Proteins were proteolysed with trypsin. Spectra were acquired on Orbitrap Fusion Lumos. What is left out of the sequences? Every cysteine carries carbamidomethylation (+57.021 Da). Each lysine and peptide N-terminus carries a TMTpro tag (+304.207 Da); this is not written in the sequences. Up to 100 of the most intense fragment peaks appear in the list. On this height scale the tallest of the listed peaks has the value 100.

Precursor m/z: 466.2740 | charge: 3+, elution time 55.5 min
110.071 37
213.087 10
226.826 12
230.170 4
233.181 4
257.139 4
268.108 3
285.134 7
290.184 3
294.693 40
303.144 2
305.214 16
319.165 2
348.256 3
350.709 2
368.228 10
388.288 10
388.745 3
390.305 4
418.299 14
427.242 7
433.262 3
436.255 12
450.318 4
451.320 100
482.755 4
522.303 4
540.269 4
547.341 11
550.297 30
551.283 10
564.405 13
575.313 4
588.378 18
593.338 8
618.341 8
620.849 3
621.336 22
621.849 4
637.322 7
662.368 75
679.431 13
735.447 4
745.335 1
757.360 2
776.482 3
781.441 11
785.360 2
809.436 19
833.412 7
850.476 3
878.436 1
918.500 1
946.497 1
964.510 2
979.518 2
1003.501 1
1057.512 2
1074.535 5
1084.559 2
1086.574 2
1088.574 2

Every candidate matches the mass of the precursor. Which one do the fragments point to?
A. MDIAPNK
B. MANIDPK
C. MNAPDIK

Best fit: C

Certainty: 0.99
Interpreted peaks: 305.214 tag ion; 388.745 y4++; 436.255 b1; 451.320 y1; 522.303 a2; 550.297 b2; 564.405 y2; 593.338 a3; 621.336 b3; 679.431 y3; 776.482 y4; 833.412 b5; 918.500 a6; 946.497 b6